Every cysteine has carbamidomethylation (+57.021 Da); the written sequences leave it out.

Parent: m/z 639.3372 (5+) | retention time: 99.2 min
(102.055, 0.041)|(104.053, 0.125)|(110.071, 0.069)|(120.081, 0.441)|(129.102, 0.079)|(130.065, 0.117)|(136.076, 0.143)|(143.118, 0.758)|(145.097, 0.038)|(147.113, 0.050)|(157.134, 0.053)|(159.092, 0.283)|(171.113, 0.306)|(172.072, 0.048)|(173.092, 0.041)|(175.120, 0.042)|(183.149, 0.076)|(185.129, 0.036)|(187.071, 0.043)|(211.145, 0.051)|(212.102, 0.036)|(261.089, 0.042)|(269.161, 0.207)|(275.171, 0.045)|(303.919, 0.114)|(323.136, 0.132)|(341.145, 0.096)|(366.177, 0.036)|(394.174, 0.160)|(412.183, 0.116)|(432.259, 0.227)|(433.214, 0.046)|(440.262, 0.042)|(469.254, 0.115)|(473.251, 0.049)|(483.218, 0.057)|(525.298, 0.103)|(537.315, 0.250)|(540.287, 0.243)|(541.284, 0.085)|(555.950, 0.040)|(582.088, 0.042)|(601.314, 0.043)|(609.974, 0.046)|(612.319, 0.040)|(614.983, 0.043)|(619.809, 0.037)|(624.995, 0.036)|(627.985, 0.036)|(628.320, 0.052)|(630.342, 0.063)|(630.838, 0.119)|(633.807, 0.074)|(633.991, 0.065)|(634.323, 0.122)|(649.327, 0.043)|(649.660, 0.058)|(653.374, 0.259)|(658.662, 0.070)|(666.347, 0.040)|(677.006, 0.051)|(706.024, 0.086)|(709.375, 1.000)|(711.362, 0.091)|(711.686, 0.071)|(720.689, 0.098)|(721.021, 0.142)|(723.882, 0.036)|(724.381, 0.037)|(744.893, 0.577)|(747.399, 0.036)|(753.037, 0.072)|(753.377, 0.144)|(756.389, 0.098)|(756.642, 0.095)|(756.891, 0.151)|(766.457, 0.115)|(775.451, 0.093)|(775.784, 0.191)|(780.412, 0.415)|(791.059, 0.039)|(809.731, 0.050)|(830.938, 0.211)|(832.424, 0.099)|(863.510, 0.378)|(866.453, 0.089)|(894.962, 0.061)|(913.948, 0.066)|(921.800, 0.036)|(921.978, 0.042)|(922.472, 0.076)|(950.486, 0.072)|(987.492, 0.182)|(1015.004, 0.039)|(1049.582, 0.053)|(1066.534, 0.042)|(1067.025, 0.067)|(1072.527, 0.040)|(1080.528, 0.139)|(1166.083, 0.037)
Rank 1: AVMEALREEGFPIRPHYFWPLLAGHQK
Confidence: 0.90
Modifications: none; Elemental formula: C150H222N40O36S; Mass error: +0.2 ppm; Backbone bonds with an ion: 10 of 26; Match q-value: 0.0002; Taxon: Mus musculus; Stretches of unproven order: A1-V2, M3-Y17, G24-H25
Fragment assignments: imm(E) 102.055, imm(M) 104.053, imm(H) 110.071, imm(F) 120.081, y1-H2O+ 129.102, imm(Y) 136.076, a2+ 143.118, y1+ 147.113, imm(W) 159.092, b2+ 171.113, y2+ 275.171, y8++ 432.259, y4+ 469.254, y9++ 525.298, y5+ 540.287, y6+ 653.374, b17+++ 666.347, y7+ 766.457, y8+ 863.510, y9+ 1049.582

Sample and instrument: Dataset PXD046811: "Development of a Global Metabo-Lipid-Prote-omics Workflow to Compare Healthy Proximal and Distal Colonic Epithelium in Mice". Sample source (organism): Mus musculus. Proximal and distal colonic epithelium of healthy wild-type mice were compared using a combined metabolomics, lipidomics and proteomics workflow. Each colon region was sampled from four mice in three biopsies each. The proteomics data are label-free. Recorded for this sample: genotype: wild type; health: healthy. Proteins were cut into peptides with trypsin. Spectra were recorded on Q Exactive HF-X using HCD fragmentation.